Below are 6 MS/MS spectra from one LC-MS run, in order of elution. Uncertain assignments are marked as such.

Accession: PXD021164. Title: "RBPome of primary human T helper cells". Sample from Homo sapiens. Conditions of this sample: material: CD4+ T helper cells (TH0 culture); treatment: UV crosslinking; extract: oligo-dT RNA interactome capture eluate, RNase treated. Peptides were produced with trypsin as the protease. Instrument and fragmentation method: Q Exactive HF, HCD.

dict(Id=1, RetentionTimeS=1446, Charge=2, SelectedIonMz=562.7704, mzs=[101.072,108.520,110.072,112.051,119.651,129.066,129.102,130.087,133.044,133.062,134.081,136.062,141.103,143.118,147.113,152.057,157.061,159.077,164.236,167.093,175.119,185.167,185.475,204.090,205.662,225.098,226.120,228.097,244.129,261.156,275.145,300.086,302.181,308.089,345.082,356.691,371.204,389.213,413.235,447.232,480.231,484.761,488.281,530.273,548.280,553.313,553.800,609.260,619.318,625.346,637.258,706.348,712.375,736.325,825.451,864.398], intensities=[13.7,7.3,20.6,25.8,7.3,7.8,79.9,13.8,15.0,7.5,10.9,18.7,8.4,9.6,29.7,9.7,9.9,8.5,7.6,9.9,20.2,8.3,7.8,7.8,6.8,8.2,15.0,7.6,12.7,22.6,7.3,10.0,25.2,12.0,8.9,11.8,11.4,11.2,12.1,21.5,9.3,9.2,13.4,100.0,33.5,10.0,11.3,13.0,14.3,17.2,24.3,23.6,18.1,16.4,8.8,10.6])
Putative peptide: D[Dehydrated]SDLSHVQNK
How sure: possible
Alternatives: DSD[Dehydrated]LSHVQNK [possible]; DS[Dehydrated]DLSHVQNK [unlikely]
These differ only in where the modification sits.
Taxon: Homo sapiens
Peak assignments (first sequence): 101.072 [Q immonium]; 110.072 [H immonium]; 129.102 [y1-H2O]; 130.087 [y1-NH3]; 147.113 [y1]; 157.061 [a2]; 244.129 [y2-NH3]; 261.156 [y2]; 300.086 [b3]; 356.691 [y6²⁺]; 371.204 [y3-H2O]; 389.213 [y3]; 413.235 [y7²⁺]; 488.281 [y4]; 609.260 [a6]; 625.346 [y5]; 637.258 [b6]; 712.375 [y6]; 736.325 [b7]; 825.451 [y7]; 864.398 [b8]

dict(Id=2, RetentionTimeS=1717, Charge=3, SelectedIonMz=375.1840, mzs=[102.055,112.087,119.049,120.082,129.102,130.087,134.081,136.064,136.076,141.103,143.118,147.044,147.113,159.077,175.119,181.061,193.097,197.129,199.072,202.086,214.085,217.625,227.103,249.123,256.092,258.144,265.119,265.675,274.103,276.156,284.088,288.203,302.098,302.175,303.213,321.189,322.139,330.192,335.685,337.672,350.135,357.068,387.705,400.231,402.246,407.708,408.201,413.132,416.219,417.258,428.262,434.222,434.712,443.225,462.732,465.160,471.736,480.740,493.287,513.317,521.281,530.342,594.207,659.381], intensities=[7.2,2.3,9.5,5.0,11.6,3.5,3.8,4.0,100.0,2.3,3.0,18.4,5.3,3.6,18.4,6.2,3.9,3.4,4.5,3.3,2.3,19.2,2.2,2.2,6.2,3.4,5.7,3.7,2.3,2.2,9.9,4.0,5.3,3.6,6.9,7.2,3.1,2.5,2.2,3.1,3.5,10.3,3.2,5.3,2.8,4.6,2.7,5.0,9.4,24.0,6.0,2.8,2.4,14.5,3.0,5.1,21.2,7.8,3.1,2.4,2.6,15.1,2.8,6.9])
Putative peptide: YE[Carbamidomethyl]DEINKR
How sure: unlikely
Alternatives: [Carbamidomethyl]-YEDEINKR [unlikely]; YED[Carbamidomethyl]EINKR [unlikely]
These differ only in where the modification sits.
Peak assignments (first sequence): 102.055 [E immonium]; 112.087 [R-NH3 immonium]; 136.076 [Y immonium]; 175.119 [y1]; 265.675 [y4²⁺]; 274.103 [internal E[Carbamidomethyl]D-CO]; 284.088 [internal E[Carbamidomethyl]D-H2O]; 302.098 [internal E[Carbamidomethyl]D]; 303.213 [y2]; 321.189 [y5-H2O²⁺]; 322.139 [a2]; 330.192 [y5²⁺]; 350.135 [b2]; 387.705 [y6²⁺]; 400.231 [y3-NH3]; 417.258 [y3]; 465.160 [b3]; 471.736 [y7-H2O²⁺]; 480.740 [y7²⁺]; 513.317 [y4-NH3]; 530.342 [y4]; 594.207 [b4]; 659.381 [y5]

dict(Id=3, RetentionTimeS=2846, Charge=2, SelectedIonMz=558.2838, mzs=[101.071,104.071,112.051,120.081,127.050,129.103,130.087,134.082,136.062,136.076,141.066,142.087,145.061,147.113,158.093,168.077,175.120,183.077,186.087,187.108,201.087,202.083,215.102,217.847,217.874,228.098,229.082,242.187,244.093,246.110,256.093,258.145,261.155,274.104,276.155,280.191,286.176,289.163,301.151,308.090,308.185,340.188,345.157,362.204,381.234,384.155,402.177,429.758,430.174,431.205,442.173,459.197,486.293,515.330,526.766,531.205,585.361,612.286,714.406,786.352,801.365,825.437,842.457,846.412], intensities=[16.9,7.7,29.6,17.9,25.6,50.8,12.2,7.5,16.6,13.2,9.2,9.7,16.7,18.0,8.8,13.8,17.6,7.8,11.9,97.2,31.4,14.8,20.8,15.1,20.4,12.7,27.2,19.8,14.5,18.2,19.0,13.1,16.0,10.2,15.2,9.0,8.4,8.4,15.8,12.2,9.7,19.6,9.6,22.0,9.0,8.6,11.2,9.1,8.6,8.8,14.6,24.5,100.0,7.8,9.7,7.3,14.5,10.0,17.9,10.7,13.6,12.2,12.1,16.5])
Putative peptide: [Carbamidomethyl]-DTQEVPLEK
How sure: possible
Alternatives: D[Carbamidomethyl]TQEVPLEK [unlikely]
These differ only in where the modification sits.
Peak assignments (first sequence): 101.071 [Q immonium]; 129.103 [y1-H2O]; 130.087 [y1-NH3]; 145.061 [a1]; 147.113 [y1]; 246.110 [a2]; 256.093 [b2-H2O]; 258.145 [y2-H2O]; 274.104 [b2]; 276.155 [y2]; 340.188 [internal PLE]; 384.155 [b3-H2O]; 486.293 [y4]; 531.205 [b4]; 585.361 [y5]; 714.406 [y6]; 825.437 [y7-NH3]; 842.457 [y7]

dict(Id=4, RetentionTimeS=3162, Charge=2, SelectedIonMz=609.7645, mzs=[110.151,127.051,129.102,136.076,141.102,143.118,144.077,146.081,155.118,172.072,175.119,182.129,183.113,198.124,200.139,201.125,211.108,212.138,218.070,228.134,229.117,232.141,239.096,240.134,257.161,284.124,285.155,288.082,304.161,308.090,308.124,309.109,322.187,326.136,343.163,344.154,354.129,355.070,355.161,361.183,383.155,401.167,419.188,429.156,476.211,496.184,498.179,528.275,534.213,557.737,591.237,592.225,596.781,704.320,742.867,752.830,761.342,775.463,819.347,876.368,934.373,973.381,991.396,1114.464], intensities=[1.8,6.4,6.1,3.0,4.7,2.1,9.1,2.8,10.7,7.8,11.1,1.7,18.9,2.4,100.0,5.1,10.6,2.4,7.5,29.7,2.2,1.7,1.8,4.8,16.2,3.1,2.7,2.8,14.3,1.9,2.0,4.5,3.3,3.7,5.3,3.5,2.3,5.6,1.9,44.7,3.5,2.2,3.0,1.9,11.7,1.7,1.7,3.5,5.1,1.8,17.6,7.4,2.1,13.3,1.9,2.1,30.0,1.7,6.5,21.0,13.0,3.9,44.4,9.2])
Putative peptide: NLDDGIDDE[Carbamidomethyl]R
How sure: possible
Alternatives: NLDDGIDD[Carbamidomethyl]ER [unlikely]
These differ only in where the modification sits.
Peak assignments (first sequence): 175.119 [y1]; 200.139 [a2]; 201.125 [internal LD-CO]; 211.108 [b2-NH3]; 228.134 [b2]; 229.117 [internal LD]; 288.082 [internal DDG]; 326.136 [b3-NH3]; 343.163 [b3]; 344.154 [y2-NH3]; 361.183 [y2]; 401.167 [internal LDDG]; 476.211 [y3]; 498.179 [b5-NH3]; 591.237 [y4]; 704.320 [y5]; 761.342 [y6]; 876.368 [y7]; 973.381 [y8-H2O]; 991.396 [y8]

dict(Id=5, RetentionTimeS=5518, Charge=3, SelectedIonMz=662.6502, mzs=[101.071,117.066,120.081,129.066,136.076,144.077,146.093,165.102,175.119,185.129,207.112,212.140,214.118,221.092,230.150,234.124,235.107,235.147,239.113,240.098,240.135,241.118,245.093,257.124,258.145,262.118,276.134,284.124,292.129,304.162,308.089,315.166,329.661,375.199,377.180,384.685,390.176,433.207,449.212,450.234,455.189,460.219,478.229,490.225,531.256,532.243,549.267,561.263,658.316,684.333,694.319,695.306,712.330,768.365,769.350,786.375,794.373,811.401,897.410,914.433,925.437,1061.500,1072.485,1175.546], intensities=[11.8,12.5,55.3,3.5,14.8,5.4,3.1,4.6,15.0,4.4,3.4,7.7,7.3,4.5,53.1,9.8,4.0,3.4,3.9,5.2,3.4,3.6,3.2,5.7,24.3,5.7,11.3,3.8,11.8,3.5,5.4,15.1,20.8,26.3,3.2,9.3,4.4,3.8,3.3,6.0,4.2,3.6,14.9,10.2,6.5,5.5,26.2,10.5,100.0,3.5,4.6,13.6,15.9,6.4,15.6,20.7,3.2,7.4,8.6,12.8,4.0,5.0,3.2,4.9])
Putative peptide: [Carbamidomethyl]-SLGYAYVNFQQPADAER
How sure: likely
Peak assignments: 101.071 [Q immonium]; 117.066 [a1]; 120.081 [F immonium]; 136.076 [Y immonium]; 175.119 [y1]; 207.112 [internal YA-CO]; 214.118 [internal VN]; 221.092 [internal GY]; 230.150 [a2]; 234.124 [internal NF-CO]; 235.107 [internal YA]; 240.135 [b2-H2O]; 257.124 [internal QQ]; 258.145 [b2]; 262.118 [internal NF]; 276.134 [internal FQ]; 284.124 [internal PAD]; 292.129 [internal GYA]; 304.162 [y2]; 315.166 [b3]; 329.661 [y6²⁺]; 375.199 [y3]; 377.180 [internal YVN]; 384.685 [y7-H2O²⁺]; 390.176 [internal NFQ]; 449.212 [y8-NH3²⁺]; 450.234 [a4]; 455.189 [internal GYAY]; 460.219 [b4-H2O]; 478.229 [b4]; 490.225 [y4]; 531.256 [y9²⁺]; 549.267 [b5]; 561.263 [y5]; 658.316 [y6]; 684.333 [a6]; 694.319 [b6-H2O]; 712.330 [b6]; 768.365 [y7-H2O]; 769.350 [y7-NH3]; 786.375 [y7]; 811.401 [b7]; 897.410 [y8-NH3]; 914.433 [y8]; 925.437 [b8]; 1061.500 [y9]; 1175.546 [y10]

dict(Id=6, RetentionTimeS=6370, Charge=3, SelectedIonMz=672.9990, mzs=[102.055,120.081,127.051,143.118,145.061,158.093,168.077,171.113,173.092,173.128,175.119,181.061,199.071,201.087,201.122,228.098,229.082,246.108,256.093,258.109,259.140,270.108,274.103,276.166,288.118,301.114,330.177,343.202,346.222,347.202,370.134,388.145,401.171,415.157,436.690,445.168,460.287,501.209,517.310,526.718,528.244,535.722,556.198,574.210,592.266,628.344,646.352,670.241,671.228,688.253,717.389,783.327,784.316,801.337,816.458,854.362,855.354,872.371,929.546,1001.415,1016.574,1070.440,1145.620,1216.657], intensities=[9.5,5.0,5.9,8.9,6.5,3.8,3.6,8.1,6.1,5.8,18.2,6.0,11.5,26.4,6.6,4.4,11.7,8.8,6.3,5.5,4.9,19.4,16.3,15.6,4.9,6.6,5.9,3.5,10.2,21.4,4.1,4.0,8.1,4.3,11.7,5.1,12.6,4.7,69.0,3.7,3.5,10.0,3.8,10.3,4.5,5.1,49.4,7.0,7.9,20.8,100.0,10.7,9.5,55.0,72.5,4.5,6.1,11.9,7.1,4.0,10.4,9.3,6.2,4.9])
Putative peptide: D[Carbamidomethyl]TNGENIAESLVAEGLATR
How sure: possible
Alternatives: [Carbamidomethyl]-DTNGENIAESLVAEGLATR [unlikely]
These differ only in where the modification sits.
Peak assignments (first sequence): 102.055 [E immonium]; 143.118 [internal VA-CO]; 145.061 [a1]; 158.093 [y1-NH3]; 171.113 [internal VA]; 173.092 [internal AT]; 173.128 [internal SL-CO]; 175.119 [y1]; 201.087 [internal AE]; 201.122 [internal SL]; 246.108 [a2]; 256.093 [b2-H2O]; 258.109 [internal AEG]; 259.140 [y2-NH3]; 270.108 [internal AES-H2O]; 274.103 [b2]; 276.166 [y2]; 288.118 [internal AES]; 301.114 [internal NGE]; 330.177 [y3-NH3]; 347.202 [y3]; 370.134 [b3-H2O]; 388.145 [b3]; 415.157 [internal NGEN]; 445.168 [b4]; 460.287 [y4]; 517.310 [y5]; 556.198 [b5-H2O]; 574.210 [b5]; 628.344 [y6-H2O]; 646.352 [y6]; 670.241 [b6-H2O]; 671.228 [b6-NH3]; 688.253 [b6]; 717.389 [y7]; 783.327 [b7-H2O]; 784.316 [b7-NH3]; 801.337 [b7]; 816.458 [y8]; 854.362 [b8-H2O]; 855.354 [b8-NH3]; 872.371 [b8]; 929.546 [y9]; 1001.415 [b9]; 1016.574 [y10]; 1070.440 [b10-H2O]; 1145.620 [y11]; 1216.657 [y12]